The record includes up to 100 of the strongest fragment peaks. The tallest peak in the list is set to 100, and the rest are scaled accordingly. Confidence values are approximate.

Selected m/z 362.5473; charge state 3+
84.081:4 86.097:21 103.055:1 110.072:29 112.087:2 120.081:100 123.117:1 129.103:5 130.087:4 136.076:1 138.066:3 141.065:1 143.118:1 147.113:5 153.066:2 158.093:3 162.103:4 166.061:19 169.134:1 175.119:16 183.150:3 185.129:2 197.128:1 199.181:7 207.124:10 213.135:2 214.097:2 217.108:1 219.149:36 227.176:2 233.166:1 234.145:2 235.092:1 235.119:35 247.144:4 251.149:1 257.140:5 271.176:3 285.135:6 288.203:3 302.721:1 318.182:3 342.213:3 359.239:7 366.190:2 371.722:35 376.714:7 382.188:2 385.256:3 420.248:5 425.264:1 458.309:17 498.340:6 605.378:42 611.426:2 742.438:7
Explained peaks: y1 (175.119); y2 (288.203); y3 (359.239); y4 (458.309); y5 (605.378); y6 (742.438); y6²⁺ (371.722); y7²⁺ (420.248); b2 (247.144); y1-NH3 (158.093); y2-NH3 (271.176); y3-NH3 (342.213); a2 (219.149); internal VP-CO (169.134); internal AL (185.129); internal VP (197.128); internal PH-CO (207.124); internal PH (235.119); internal HF-CO (257.140); internal HF (285.135); internal FVA (318.182); internal PHF (382.188); imm. L/I (86.097); imm. H (110.072); imm. R-NH3 (112.087); imm. F (120.081)
Suggested sequence: FVPHFVALR
Estimated confidence: 0.99
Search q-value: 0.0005
Precursor neutral mass: 1084.620 Da
Order not fixed by the main ion series: F1-V2

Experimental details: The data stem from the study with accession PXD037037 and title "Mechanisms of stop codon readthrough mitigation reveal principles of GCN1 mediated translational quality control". Organisms in this study: Caenorhabditis elegans and Homo sapiens. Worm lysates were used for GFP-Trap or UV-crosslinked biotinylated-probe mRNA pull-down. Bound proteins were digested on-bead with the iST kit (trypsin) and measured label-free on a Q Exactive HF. The peptides come from proteins digested with trypsin. Peptides were fragmented with HCD and the spectra were recorded on Q Exactive HF.